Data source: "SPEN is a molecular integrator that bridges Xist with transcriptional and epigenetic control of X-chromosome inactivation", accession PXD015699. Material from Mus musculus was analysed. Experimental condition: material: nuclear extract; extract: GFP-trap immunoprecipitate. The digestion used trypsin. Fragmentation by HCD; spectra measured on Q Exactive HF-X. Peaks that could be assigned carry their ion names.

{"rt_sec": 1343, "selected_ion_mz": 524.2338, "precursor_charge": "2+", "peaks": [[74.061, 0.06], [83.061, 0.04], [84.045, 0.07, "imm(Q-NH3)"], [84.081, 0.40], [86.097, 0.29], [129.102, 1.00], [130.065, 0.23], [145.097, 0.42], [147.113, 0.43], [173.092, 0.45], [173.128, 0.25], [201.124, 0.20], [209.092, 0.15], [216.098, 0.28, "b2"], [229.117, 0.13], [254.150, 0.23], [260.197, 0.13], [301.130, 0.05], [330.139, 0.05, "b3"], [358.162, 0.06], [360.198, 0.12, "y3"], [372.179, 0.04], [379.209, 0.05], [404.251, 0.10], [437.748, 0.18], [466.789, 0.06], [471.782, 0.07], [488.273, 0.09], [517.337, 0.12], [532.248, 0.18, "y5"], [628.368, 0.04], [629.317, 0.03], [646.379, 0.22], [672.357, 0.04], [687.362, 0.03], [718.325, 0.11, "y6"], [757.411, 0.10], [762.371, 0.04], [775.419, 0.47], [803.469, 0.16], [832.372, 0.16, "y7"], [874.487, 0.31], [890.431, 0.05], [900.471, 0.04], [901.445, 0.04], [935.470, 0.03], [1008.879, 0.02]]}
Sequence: SQNWGDGQR
Estimated probability: 90%
Theoretical neutral mass: 1046.4530 Da
Bond coverage: 4 of 8
From protein: Trinucleotide repeat-containing gene 6C protein (Tnrc6c, Q3UHC0)
Position in protein: 579-587
Species: Mus musculus
Order not fixed by the main ion series: S1-Q2, G5-D6, G7-R9